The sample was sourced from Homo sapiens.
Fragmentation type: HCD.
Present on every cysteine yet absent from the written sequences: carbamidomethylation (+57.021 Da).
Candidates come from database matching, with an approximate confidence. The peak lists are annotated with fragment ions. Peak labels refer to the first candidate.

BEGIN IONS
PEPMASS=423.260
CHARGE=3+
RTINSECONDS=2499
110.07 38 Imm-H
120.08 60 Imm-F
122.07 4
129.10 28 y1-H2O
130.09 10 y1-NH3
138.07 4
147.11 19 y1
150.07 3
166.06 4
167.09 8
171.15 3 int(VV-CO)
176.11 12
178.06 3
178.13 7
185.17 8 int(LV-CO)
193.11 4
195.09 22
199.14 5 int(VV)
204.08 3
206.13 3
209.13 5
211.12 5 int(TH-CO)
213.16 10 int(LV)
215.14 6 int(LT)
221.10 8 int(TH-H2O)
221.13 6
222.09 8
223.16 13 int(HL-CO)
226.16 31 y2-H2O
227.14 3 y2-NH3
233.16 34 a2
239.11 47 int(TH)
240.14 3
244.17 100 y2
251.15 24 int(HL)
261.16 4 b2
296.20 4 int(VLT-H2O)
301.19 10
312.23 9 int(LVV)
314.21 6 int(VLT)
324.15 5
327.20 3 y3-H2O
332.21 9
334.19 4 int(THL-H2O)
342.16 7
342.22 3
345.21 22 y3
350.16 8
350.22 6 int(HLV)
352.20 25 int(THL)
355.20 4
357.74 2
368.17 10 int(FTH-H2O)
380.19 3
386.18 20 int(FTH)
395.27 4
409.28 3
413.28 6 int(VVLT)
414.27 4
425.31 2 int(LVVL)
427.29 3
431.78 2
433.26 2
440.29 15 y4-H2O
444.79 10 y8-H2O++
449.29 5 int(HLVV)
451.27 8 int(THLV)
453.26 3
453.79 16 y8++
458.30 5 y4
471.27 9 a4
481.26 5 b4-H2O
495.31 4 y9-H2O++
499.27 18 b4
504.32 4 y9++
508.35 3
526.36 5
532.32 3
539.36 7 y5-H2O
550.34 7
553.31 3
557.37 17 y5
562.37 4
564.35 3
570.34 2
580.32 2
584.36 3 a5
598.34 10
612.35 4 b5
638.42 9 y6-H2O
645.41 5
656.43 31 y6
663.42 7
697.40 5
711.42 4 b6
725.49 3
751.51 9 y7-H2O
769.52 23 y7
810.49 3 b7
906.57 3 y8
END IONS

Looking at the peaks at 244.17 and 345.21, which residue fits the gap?
Observed difference: 101.04. Matching residue: threonine (T). Residue mass: 101.05.

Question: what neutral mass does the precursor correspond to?
1266.758 Da; that is (m/z − 1.00728) times 3.

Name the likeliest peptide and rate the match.
  LFTHLVVLTPK (prob. 90%)

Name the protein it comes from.
Galactosylgalactosylxylosylprotein 3-beta-glucuronosyltransferase 3 (B3GAT3, O94766), residues 131 to 141.

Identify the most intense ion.
Assignment for m/z 244.17: y2, i.e. the last 2 residues (PK), charge 1+.

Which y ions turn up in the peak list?
y1, y2, y3, y4, y5, y6, y7, y8 and y9.

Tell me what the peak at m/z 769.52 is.
The peak at m/z 769.52 belongs to y7, i.e. the last 7 residues (LVVLTPK), charge 1+.